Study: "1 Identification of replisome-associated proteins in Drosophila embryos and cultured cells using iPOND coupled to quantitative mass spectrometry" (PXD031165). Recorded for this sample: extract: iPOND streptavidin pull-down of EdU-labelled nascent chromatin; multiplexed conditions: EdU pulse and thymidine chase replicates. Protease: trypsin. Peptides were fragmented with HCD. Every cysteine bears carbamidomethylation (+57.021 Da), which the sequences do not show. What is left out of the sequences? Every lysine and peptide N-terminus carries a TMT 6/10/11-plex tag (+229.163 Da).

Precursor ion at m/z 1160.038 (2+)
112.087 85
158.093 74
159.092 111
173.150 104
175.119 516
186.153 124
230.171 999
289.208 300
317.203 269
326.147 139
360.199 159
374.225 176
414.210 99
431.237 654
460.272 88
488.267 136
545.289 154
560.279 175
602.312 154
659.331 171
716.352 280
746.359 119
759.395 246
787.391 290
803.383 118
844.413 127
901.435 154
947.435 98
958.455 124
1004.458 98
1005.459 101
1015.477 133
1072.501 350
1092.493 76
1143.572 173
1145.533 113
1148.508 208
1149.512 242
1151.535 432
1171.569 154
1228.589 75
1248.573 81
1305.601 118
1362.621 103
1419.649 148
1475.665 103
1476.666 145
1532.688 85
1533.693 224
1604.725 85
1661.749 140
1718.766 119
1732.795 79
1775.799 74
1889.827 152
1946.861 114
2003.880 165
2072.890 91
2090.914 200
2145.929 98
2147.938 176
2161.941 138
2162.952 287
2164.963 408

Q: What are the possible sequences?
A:
1. SGGGGGGGAGGGGGVGSGGSGWEAGQR 99%

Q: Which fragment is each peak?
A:
112.087: immonium R-NH3
158.093: y1-NH3+
159.092: immonium W
175.119: y1+
230.171: whole tag
289.208: a1+
317.203: b1+
360.199: y3+
374.225: b2+
414.210: y4-NH3+
460.272: a4+
488.267: b4+
545.289: b5+
560.279: y5+
602.312: b6+
659.331: b7+
716.352: b8+
746.359: y6+
759.395: a9+
787.391: b9+
803.383: y7+
844.413: b10+
901.435: b11+
947.435: y9+
958.455: b12+
1004.458: y10+
1005.459: y10+ 13C
1015.477: b13+
1072.501: b14+
1143.572: a15+
1148.508: y12+
1149.512: y12+ 13C
1151.535: prec-NH3++
1171.569: b15+
1228.589: b16+
1475.665: y17+
1476.666: y17+ 13C
1532.688: y18+

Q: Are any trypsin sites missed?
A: Missed cleavages: none.